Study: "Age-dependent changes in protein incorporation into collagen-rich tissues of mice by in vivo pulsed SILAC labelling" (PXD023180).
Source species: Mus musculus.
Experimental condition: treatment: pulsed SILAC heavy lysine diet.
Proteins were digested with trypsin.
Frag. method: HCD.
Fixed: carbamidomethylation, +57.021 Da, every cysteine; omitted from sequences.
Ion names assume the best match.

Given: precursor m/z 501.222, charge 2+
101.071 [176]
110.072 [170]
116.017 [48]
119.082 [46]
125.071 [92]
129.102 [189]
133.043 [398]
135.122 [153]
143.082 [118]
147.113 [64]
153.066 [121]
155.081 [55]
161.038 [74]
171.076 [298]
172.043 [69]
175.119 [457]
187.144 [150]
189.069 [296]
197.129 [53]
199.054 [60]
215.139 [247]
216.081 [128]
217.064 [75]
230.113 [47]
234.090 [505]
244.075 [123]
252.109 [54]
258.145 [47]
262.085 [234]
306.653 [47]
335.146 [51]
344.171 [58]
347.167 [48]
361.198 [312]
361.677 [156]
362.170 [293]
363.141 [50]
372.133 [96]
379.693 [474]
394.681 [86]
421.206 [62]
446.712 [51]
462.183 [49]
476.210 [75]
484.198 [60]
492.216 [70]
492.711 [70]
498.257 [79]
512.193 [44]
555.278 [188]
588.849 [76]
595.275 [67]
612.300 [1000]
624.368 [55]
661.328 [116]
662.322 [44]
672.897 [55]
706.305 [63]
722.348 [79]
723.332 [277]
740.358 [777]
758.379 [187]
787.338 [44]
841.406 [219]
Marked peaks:
175.119 → y1 +R
361.198 → y2 +W
498.257 → y3 +H
555.278 → y4 +G
612.300 → y5 +G
306.653 → y5 2+
740.358 → y6 +Q
841.406 → y7 +T
421.206 → y7 2+
262.085 → b2 +CT
344.171 → y2-NH3
595.275 → y5-NH3
723.332 → y6-NH3
362.170 → y6-NH3 2+
244.075 → b2-H2O
372.133 → b3-H2O
133.043 → a1
234.090 → a2
492.216 → precursor-H2O 2+
492.711 → precursor-NH3 2+
230.113 → int TQ
252.109 → int GGH
101.071 → immonium Q
110.072 → immonium H
Potential peptides: {"CTQGGHWR": 0.99}
Modified residues: only the fixed ones | Monoisotopic mass: 1000.4297 Da | Matched intensity: 58% | Bond coverage: 7 of 7 | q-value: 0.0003 | Organism: Mus musculus | Cleavage: one end was not made by the enzyme